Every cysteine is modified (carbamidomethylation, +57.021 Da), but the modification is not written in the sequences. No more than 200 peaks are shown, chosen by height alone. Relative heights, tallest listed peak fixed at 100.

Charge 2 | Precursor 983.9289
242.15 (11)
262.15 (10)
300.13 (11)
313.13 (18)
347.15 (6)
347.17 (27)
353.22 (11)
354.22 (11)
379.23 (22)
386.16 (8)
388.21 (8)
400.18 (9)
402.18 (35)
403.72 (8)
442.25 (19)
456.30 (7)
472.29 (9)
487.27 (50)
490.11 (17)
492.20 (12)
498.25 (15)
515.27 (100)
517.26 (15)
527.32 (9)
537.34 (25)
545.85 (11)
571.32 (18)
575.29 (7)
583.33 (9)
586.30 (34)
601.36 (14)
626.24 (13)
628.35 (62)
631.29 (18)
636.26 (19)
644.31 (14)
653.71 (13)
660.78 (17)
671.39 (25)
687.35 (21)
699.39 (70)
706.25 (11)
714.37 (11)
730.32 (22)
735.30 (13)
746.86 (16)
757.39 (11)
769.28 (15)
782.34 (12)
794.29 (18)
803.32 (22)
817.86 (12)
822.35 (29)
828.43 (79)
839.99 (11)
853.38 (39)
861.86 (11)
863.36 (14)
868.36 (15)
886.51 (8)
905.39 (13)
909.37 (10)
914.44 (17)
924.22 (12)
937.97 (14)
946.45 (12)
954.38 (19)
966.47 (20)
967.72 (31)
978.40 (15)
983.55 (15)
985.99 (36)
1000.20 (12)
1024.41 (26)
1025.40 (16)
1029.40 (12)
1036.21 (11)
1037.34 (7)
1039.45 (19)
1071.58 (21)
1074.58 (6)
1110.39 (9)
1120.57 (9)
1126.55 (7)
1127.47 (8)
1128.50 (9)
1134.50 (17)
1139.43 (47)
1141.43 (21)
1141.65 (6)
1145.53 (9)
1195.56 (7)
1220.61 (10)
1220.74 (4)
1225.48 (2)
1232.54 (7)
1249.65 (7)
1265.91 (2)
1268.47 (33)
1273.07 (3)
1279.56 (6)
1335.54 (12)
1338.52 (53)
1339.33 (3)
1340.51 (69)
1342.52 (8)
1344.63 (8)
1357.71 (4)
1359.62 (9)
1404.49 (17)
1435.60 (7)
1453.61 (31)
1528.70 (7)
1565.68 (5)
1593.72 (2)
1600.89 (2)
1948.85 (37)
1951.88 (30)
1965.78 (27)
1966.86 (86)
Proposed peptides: {"GALCLLAEDDSSCEVN[+0.9840]GR": "probable"}
Elemental formula: C77H127N23O33S2 | Calculated monoisotopic mass: 1965.8408 Da | Explained intensity: 34% | Bond coverage: 12 of 17 | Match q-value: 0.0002 | Protein's organism: Homo sapiens
Annotated peaks: [(242.15, "b3"), (347.17, "y3"), (402.18, "b4"), (487.27, "a5"), (515.27, "b5"), (575.29, "y5"), (628.35, "b6"), (671.39, "a7"), (699.39, "b7"), (735.30, "y6"), (822.35, "y7"), (828.43, "b8"), (863.36, "y15++"), (909.37, "y8"), (1024.41, "y9"), (1139.43, "y10"), (1232.54, "b12"), (1268.47, "y11"), (1565.68, "y14"), (1966.86, "p")]

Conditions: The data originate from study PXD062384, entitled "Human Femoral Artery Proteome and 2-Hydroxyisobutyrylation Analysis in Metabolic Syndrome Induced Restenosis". The sample was prepared from Homo sapiens. Digestion enzyme: trypsin. Mass spectrometer used: timsTOF Pro. Peaks come from MaxQuant's processed lists, in which most multiply charged fragments are given as 1+.